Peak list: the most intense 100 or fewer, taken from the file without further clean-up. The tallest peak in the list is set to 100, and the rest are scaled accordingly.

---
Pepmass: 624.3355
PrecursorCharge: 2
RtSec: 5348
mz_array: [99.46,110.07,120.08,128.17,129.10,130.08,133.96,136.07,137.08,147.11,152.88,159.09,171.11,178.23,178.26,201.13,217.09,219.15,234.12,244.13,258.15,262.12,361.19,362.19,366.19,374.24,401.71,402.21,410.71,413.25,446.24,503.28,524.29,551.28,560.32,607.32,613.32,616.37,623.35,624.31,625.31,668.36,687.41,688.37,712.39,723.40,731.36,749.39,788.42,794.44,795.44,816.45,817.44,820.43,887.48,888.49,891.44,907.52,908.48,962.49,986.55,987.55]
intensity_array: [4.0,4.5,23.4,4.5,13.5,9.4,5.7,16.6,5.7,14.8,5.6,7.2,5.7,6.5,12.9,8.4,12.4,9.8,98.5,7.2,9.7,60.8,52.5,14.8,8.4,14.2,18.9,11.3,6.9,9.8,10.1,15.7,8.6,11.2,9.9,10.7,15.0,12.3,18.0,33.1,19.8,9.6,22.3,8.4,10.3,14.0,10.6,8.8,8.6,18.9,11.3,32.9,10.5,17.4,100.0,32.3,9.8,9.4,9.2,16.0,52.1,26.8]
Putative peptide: NFVAEALEVQK
Reliability: 99%
Alternative assignments: none found
Modifications: none | Intensity explained: 55% | Bond coverage: 8 of 10 | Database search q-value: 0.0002 | Measured neutral mass: 1246.656 Da
Peak annotations:
imm. F	120.08
y1-H2O	129.10
y1-NH3	130.08
y1	147.11
int. VA	171.11
a2	234.12
b2	262.12
b3	361.19
b3 13C	362.19
y3	374.24
y4	503.28
y5	616.37
y6	687.41
y7	816.45
y8	887.48
y8 13C	888.49
y9	986.55
y9 13C	987.55

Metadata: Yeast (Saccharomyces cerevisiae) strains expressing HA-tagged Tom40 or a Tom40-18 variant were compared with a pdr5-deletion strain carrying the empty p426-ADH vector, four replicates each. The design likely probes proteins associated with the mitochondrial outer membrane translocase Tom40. Experimental condition: organism: Saccharomyces cerevisiae. Protease: trypsin. Fragmented by HCD.